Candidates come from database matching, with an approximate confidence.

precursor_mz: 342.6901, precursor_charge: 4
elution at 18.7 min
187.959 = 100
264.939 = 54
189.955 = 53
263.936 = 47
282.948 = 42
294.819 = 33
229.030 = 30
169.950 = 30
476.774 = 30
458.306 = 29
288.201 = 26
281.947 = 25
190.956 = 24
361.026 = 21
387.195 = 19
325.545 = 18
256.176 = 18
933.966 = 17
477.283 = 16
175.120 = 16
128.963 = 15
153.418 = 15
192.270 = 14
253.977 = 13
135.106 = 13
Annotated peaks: {"175.120": "y1", "288.201": "y2", "458.306": "y4", "476.774": "y8++", "256.176": "b2", "387.195": "b6++"}
Proposed sequence: RVC[Carbamidomethyl]SNRHGLIR 99%
Mods: carbamidomethylation on C3 | Monoisotopic mass: 1366.7364 Da | Precursor mass error: -3.7 ppm | Explained intensity: 19% | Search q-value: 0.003 | Precursor neutral mass: 1366.731 Da

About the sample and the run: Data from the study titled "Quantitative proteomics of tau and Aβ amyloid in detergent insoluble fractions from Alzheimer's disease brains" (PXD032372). Taxonomy: Homo sapiens. The sample: material: frontal cortex; clinical group: Alzheimer's disease. For digestion, Lys-N was used. Recorded with HCD fragmentation (instrument: Orbitrap Eclipse).